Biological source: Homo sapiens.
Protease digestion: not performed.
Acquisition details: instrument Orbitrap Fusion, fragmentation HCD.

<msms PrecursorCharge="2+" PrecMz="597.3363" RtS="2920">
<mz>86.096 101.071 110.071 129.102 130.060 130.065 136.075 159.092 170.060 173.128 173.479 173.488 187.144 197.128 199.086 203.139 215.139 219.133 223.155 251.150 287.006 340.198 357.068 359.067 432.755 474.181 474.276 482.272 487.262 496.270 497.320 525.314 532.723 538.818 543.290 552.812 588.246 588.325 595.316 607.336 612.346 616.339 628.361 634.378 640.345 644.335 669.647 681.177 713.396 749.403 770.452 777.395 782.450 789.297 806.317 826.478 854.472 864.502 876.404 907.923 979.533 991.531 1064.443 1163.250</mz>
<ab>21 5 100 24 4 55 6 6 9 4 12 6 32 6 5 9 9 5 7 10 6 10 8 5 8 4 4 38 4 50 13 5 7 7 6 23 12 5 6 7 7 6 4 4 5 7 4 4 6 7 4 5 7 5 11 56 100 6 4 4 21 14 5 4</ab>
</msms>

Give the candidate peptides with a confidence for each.
1) TLDGRTPLHLA: 0.99

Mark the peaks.
immonium L/I: 86.096
immonium H: 110.071
a2: 187.144
b2-H2O: 197.128
y2: 203.139
b2: 215.139
int. LH-CO: 223.155
int. LH: 251.150
y3: 340.198
y8²⁺: 432.755
b9-H2O²⁺: 487.262
b9²⁺: 496.270
b5: 543.290
b10²⁺: 552.812
prec-H2O²⁺: 588.325
a6: 616.339
b6: 644.335
a8: 826.478
b8: 854.472
y8: 864.502
y9: 979.533
b9: 991.531

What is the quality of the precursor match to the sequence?
The calculated value is m/z 597.3355, and the resulting error is +1.4 ppm.

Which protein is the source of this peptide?
Receptor-interacting serine/threonine-protein kinase 4 (RIPK4, P57078), residues 649 to 659.

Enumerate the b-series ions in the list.
b2, b5, b6, b8, b9 and b10.

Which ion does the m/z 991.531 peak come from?
The annotation at m/z 991.531 is b9, which stands for the first 9 residues (TLDGRTPLH), charge 1+.